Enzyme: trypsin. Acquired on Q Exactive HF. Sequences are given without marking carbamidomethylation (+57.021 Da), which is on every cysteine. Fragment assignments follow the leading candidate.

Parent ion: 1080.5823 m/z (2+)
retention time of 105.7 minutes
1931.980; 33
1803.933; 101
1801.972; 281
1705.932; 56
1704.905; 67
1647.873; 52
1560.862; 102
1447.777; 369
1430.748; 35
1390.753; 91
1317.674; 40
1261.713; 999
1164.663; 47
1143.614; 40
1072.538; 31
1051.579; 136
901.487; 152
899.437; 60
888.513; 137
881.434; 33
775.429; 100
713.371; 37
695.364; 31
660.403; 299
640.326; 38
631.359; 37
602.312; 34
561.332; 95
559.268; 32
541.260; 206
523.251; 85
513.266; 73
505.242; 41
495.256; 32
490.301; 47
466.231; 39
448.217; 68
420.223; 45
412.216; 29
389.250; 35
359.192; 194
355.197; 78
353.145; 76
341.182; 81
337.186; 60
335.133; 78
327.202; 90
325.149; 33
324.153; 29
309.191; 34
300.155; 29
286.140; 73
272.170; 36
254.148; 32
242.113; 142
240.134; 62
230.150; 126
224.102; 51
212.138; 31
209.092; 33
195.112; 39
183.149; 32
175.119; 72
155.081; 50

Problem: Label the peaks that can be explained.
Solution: 175.119 is y1+; 389.250 is y3+; 490.301 is y4+; 561.332 is y5+; 660.403 is y6+; 775.429 is y7+; 888.513 is y8+; 1051.579 is y9+; 1164.663 is y10+; 1261.713 is y11+; 631.359 is y11++; 1390.753 is y12+; 1447.777 is y13+; 1560.862 is y14+; 1704.905 is y16+; 1801.972 is y17+; 901.487 is y17++; 230.150 is b2+; 359.192 is b3+; 513.266 is b5+; 899.437 is b9+; 1430.748 is y13-NH3+; 212.138 is b2-H2O+; 341.182 is b3-H2O+; 495.256 is b5-H2O+; 881.434 is b9-H2O+; 155.081 is int. PG; 224.102 is int. PGS-H2O; 242.113 is int. PGS; 286.140 is int. DVA; 300.155 is int. LGE; 337.186 is int. KEP-H2O; 355.197 is int. KEP; 412.216 is int. KEPG; 541.260 is int. PGSLGE

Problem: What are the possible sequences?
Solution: TKEPGSLGEPLYLDVATTLR
Confidence in the match: near certain

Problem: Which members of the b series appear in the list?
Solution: b2, b3, b5 and b9.

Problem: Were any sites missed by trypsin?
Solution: The sequence shows 1: after K2.

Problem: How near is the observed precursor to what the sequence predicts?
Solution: The deviation from the calculated m/z of 1080.5810 is +1.2 ppm.